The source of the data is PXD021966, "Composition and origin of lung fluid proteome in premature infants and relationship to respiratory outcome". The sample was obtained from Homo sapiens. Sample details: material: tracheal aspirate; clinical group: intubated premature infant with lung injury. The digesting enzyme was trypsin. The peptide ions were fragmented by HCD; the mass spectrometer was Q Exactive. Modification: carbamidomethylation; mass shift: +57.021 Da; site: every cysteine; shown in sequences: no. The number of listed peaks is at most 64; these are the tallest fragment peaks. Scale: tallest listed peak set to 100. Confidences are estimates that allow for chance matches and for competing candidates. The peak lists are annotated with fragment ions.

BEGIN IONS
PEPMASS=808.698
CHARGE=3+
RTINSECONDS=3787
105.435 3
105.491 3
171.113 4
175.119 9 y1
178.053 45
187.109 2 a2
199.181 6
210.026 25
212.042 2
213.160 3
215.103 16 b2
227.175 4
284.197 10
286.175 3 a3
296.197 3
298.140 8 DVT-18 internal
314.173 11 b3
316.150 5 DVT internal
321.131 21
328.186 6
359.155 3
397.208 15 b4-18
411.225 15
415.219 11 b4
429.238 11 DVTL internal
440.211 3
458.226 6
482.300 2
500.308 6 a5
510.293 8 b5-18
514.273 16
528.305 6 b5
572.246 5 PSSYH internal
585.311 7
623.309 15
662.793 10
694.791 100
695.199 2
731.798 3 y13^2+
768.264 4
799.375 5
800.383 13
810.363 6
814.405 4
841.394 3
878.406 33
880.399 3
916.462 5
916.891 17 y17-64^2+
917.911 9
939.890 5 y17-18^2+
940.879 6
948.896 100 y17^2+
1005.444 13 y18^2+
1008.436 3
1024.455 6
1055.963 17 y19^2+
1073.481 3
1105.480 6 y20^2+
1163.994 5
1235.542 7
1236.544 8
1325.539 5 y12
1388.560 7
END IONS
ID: VDVTLPSSYHGAVCGLCGNM(+15.99)DR
Est. probability: 0.90
Theoretical neutral mass: 2423.0668 Da
Share of listed intensity explained: 39%
Backbone bonds with an ion: 7 of 21
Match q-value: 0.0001
From protein: IgGFc-binding protein (FCGBP, Q9Y6R7)
Order not fixed by the main ion series: V1-D2, P6-Y9, G11-D21